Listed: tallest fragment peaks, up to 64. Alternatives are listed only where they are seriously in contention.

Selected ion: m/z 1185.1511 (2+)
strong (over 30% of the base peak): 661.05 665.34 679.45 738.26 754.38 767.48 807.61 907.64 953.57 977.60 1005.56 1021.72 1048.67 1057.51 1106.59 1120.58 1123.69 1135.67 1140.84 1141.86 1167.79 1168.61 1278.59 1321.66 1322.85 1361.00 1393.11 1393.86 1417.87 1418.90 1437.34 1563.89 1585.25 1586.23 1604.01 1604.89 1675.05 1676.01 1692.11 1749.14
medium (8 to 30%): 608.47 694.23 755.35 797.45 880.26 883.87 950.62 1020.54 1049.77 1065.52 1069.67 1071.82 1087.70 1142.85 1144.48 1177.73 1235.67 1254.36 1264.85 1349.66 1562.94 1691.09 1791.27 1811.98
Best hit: MHVIVVGAGLAGSGVAATLGQLGYK
How sure: fairly high, 90%
Formula: C106H177N29O30S
Calculated monoisotopic mass: 2368.2937 Da
Mass error: -2.5 ppm
Intensity explained: 25%
Cleavages seen: 11 of 24
Protein: Succinate dehydrogenase (sdhA, A0A9X5LTU8)
Residues: 47-71
Organism: Cutibacterium granulosum
Neutral mass: 2368.288 Da
Order not fixed by the main ion series: M1-V6, G7-A8, G9-L10, A17-L19, Q21-K25
What each peak is: y_5 at 608.47 | y_6 at 665.34 | b_6 at 679.45 | b_8 at 807.61 | y_9 at 950.62 | b_10 at 977.60 | a_11 at 1020.54 | y_10 at 1021.72 | b_11 at 1048.67 | b_11 M+1 at 1049.77 | b_12-H2O at 1087.70 | y_11 at 1120.58 | y_12 at 1177.73 | y_13 at 1264.85 | y_14 at 1321.66 | y_14 M+1 at 1322.85 | y_17 at 1562.94 | y_19 at 1691.09

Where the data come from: The sample derives from Cutibacterium granulosum DSM 20700. Cleavage enzyme: trypsin. Fragment spectra were generated by CID and measured on Orbitrap Fusion Lumos. Low-resolution MS/MS; allow 0.5 m/z on fragment masses.